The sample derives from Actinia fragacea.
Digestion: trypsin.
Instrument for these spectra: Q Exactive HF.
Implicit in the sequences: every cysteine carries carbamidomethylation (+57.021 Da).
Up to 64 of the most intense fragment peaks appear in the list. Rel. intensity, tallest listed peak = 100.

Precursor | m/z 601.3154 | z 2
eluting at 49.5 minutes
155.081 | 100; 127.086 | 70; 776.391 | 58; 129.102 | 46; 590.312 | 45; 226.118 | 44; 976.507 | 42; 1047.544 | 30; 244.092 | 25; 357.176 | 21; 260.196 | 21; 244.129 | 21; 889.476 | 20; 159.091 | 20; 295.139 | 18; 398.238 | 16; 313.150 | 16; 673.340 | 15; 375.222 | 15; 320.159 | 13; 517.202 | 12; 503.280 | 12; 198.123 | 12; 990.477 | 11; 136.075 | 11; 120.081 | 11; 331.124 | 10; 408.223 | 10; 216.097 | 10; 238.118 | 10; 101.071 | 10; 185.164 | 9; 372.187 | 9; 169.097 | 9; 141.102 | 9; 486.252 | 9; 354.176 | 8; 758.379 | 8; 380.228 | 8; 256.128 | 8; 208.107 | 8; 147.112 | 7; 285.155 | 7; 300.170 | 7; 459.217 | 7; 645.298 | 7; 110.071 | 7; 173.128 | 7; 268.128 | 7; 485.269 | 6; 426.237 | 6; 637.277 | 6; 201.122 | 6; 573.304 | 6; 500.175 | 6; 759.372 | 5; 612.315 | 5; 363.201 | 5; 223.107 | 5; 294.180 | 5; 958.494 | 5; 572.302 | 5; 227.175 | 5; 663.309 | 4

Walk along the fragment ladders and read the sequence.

Precursor neutral mass is 1200.616 Da (m/z 601.3154, charge state 2+).

y ladder (C-terminus first), start = water + proton (19.018):
y2 260.196: +241.178 = a mass that would fit K + L/I
y3 375.222: +115.026 = D
y4 503.280: +128.058 = Q
y5 590.312: +87.032 = S
y6 776.391: +186.079 = W
y7 889.476: +113.085 = L/I
y8 976.507: +87.031 = S
y9 1047.544: +71.037 = A
What remains between the final y ion and the whole peptide (MH+)? 154.08 = a mass that would fit G + P

Stepping through the b ions from the N-terminus, beginning from a proton (1.007):
b2 155.081: +154.074 = a mass that would fit G + P
b3 226.118: +71.037 = A
b4 313.150: +87.032 = S
b5 426.237: +113.087 = L/I
b6 612.315: +186.078 = W

Partial sequence: [gap 154.074]ASLWSQD[gap 241.178]. L stands for leucine or isoleucine, which have the same mass.

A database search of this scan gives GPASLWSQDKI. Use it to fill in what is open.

Gap 154.074 -> GP (154.074)
Gap 241.178 -> KI (241.179)
The whole peptide comes to 1200.614 Da, against 1200.616 measured.

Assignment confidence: 99%
Peak identities: 260.196 [y2], 375.222 [y3], 503.280 [y4], 590.312 [y5], 776.391 [y6], 889.476 [y7], 976.507 [y8], 1047.544 [y9], 155.081 [b2], 226.118 [b3], 313.150 [b4], 426.237 [b5], 612.315 [b6], 485.269 [y4-H2O], 486.252 [y4-NH3], 572.302 [y5-H2O], 758.379 [y6-H2O], 958.494 [y8-H2O], 208.107 [b3-H2O], 295.139 [b4-H2O], 408.223 [b5-H2O], 127.086 [a2], 198.123 [a3], 285.155 [a4], 398.238 [a5], 141.102 [int(PA-CO)], 169.097 [int(PA)], 173.128 [int(SL-CO)], 201.122 [int(SL)], 216.097 [int(SQ)], 238.118 [int(PAS-H2O)], 244.092 [int(QD)], 244.129 [int(DK)], 256.128 [int(PAS)], 300.170 [int(LW)], 331.124 [int(SQD)], 372.187 [int(QDK)], 459.217 [int(SQDK)], 517.202 [int(WSQD)], 101.071 [immonium Q], 159.091 [immonium W]